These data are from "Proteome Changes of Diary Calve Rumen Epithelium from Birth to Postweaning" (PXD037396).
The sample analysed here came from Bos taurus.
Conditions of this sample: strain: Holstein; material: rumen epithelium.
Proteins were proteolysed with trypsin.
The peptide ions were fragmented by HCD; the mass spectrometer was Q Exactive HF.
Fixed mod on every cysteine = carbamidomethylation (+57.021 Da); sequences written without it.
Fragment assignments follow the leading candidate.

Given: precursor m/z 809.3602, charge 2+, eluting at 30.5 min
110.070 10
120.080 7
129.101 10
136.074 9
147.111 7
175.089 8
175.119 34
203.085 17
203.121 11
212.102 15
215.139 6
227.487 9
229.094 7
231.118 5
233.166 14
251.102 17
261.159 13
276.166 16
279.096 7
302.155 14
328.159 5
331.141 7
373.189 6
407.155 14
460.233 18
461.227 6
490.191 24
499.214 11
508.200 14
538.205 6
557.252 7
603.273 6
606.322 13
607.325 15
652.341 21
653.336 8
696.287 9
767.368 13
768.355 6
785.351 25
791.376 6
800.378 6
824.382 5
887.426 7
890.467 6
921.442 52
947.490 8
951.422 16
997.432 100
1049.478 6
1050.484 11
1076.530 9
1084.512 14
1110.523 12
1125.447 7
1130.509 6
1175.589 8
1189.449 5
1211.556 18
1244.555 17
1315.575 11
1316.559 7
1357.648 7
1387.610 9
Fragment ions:
175.12,y1 +R
460.23,y4 +PGM
785.35,y7 +GHM
997.43,y9 +PD
499.21,y9(2+)
1110.52,y10 +L
1211.56,y11 +T
279.10,b2 +DY
407.16,b3 +Q
508.20,b4 +T
490.19,b4-H2O
603.27,b5-H2O
251.10,a2
538.21,int(PDGHM)
110.07,imm H
136.07,imm Y
Candidate sequences: {"DYQTLPDGHMPGMR": "very strong, 99%"}
Modifications: none
Elemental formula: C68H104N20O22S2
Calculated monoisotopic mass: 1616.7075 Da
Precursor mass error: -1.1 ppm
Intensity explained: 39%
Cleavages seen: 7 of 13
Protein's organism: Bos taurus